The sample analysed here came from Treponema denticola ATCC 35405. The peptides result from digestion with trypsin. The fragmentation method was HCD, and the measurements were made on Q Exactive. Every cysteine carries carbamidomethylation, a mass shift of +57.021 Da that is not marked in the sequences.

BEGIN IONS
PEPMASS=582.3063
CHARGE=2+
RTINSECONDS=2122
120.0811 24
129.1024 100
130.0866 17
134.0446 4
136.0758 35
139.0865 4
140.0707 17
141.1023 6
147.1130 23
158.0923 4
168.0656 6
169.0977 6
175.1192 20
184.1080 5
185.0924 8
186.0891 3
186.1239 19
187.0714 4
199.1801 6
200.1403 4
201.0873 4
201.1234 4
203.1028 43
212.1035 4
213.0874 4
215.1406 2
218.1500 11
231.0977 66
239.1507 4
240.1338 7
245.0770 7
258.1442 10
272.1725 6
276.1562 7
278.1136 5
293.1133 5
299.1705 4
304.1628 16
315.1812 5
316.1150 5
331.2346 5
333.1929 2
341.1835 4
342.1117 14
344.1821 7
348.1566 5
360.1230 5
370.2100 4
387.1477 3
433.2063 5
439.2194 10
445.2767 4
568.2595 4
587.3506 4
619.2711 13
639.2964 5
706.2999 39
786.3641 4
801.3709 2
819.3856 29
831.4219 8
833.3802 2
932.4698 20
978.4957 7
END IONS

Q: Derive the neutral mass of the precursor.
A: Multiplying (m/z − 1.00728) by 2 gives a neutral mass of 1162.598 Da.

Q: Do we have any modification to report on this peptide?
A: No, nothing to report.

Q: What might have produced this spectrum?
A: GKFDEAANIAK, probability 0.99

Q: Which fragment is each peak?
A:
  147.11 y1
  218.15 y2
  331.23 y3
  445.28 y4
  587.35 y6
  831.42 y8
  978.50 y9
  186.12 b2
  333.19 b3
  833.38 b8
  129.10 y1-H2O
  130.09 y1-NH3
  200.14 y2-H2O
  201.12 y2-NH3
  169.10 b2-NH3
  315.18 b3-H2O
  120.08 imm. F

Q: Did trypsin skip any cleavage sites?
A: The peptide has 1, after K2.

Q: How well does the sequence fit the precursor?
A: The error is -0.2 ppm, given a calculated m/z of 582.3064.

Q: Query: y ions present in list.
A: y1, y2, y3, y4, y6, y8 and y9.

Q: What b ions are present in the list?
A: b2, b3 and b8.